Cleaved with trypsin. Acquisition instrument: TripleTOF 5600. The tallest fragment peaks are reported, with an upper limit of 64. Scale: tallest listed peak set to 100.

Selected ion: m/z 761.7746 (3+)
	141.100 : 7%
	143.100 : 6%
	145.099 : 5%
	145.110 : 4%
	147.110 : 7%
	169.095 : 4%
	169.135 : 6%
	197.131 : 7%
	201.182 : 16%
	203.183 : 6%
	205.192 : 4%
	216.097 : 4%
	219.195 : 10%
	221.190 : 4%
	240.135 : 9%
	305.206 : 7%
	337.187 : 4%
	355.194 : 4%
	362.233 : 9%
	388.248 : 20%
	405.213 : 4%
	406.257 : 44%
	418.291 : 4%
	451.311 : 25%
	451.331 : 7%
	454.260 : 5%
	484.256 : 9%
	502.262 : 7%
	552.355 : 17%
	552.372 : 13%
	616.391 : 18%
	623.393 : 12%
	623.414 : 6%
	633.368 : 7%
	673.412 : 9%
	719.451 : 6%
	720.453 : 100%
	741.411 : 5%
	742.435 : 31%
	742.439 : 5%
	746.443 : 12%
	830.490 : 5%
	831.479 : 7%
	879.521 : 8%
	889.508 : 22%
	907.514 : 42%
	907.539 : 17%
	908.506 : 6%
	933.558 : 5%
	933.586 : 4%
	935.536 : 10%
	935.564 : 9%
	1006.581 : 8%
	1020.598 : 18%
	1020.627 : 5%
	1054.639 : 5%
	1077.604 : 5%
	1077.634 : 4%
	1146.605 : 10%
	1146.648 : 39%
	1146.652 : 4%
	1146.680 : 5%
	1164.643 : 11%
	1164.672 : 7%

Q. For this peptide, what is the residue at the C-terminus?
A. The residue is lysine (K).

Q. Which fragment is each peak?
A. 451.311: y1 +K(itraq8); 552.372: y2 +T; 623.393: y3 +A; 720.453: y4 +P; 935.536: y6 +SQ; 1006.581: y7 +A; 406.257: b1 +(itraq8)-T; 616.391: b3 +PI; 673.412: b4 +G; 907.514: b6 +SF; 1020.598: b7 +L; 1077.634: b8 +G; 1164.643: b9 +S; 830.490: y5-H2O; 831.479: y5-NH3; 742.439: b5-H2O; 889.508: b6-H2O; 1146.648: b9-H2O; 879.521: a6; 141.100: internal-PA-CO; 169.095: internal-PA; 216.097: internal-SQ; 355.194: internal-PIGS; 405.213: internal-IGSF; 502.262: internal-PIGSF

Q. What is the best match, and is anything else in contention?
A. (itraq8)-TPIGSFLGSLASQPATK(itraq8)
Match confidence: 0.99